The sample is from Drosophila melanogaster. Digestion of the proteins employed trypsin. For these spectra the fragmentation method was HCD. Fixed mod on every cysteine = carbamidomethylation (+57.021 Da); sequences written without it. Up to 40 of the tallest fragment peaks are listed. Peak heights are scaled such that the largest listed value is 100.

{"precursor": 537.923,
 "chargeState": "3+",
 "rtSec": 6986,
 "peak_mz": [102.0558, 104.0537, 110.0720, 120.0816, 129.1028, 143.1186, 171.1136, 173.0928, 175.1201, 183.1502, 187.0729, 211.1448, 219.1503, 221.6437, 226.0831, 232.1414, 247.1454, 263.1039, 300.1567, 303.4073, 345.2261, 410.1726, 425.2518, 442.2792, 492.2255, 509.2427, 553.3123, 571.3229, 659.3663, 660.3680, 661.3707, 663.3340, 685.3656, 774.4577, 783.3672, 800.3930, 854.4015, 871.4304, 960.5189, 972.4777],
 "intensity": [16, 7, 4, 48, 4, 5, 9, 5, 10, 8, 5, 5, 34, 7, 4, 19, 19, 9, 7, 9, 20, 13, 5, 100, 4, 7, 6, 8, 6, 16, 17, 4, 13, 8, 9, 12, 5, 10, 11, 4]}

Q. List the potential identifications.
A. VFFDMTADNEPLGR - confident

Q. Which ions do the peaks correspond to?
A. 175.1201: y1 | 232.1414: y2 | 345.2261: y3 | 442.2792: y4 | 221.6437: y4++ | 571.3229: y5 | 685.3656: y6 | 800.3930: y7 | 871.4304: y8 | 972.4777: y9 | 247.1454: b2 | 509.2427: b4 | 425.2518: y4-NH3 | 553.3123: y5-H2O | 783.3672: y7-NH3 | 854.4015: y8-NH3 | 219.1503: a2 | 143.1186: LG-CO internal | 171.1136: LG internal | 173.0928: TA internal | 183.1502: PL-CO internal | 187.0729: AD internal | 211.1448: PL internal | 263.1039: FD internal | 410.1726: FFD internal | 102.0558: immonium E | 104.0537: immonium M | 120.0816: immonium F

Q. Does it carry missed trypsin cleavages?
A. No missed sites.

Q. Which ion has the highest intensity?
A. m/z 442.2792: y4, the last 4 residues (PLGR), charge 1+.

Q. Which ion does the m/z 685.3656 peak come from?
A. The peak at m/z 685.3656 comes from y6, that is, the last 6 residues (NEPLGR), charge 1+.